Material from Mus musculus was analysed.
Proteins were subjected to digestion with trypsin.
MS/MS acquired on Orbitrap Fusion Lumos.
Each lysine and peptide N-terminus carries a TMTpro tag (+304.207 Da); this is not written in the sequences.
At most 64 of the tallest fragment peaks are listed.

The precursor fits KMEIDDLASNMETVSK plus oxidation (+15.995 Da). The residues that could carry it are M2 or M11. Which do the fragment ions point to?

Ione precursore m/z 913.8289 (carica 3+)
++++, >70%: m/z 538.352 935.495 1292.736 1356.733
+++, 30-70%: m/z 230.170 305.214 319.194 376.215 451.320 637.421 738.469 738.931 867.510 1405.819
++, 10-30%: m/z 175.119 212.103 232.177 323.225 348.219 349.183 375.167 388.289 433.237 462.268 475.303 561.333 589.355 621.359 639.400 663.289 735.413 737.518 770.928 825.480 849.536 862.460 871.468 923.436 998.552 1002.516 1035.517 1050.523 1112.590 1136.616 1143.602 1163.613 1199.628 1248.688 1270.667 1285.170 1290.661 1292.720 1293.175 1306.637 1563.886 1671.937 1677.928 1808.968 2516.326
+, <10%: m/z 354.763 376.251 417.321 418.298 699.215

The residue carrying it is M2: KM[+15.9949]EIDDLASNMETVSK. Placement on M2 fits b(8)^2 at 770.928, b(10)^2 at 871.468 and b(6) at 1356.733; placement on M11 does not.

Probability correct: 99%
Fragment annotation: whole tag 305.214 | y(1) 451.320 | y(2) 538.352 | b(5)^2 621.359 | y(3) 637.421 | b(7)^2 735.413 | b(1) 737.518 | y(4) 738.469 | b(8)^2 770.928 | b(10)-H2O^2 862.460 | y(5) 867.510 | b(10)^2 871.468 | y(6) 998.552 | y(7) 1112.590 | y(8) 1199.628 | y(9) 1270.667 | b(6)-CH4SO 1292.736 | b(6) 1356.733 | b(7)-CH4SO 1405.819 | b(9)-CH4SO 1563.886 | b(10)-CH4SO 1677.928 | b(11)-CH4SO 1808.968